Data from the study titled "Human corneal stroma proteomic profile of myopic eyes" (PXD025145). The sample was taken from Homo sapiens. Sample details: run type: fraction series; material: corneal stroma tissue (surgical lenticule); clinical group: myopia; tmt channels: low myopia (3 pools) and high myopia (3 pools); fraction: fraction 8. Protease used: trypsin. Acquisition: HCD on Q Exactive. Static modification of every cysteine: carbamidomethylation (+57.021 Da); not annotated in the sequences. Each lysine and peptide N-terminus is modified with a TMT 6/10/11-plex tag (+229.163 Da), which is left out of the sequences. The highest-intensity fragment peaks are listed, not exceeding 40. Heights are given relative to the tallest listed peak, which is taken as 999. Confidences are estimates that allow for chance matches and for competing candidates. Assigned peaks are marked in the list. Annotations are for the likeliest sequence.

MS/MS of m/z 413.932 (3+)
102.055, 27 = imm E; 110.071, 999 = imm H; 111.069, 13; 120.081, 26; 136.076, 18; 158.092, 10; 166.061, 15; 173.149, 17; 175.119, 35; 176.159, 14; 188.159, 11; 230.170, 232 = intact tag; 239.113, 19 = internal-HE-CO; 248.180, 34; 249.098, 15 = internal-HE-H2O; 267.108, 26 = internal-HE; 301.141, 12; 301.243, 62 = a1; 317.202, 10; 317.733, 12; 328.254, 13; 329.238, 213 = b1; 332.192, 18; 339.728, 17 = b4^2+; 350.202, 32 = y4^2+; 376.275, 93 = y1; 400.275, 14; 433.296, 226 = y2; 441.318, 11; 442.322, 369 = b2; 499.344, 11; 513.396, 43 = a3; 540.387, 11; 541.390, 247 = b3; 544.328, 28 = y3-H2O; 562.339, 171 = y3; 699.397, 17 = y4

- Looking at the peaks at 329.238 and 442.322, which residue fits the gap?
  The residue matching the gap of 113.084 is leucine or isoleucine (L/I), residue mass 113.084.

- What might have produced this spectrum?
  VLVHEGK (very high)

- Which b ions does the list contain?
  b1, b2, b3 and b4.

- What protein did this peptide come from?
  Thrombospondin-2 (THBS2, P35442), residues 1125 to 1131.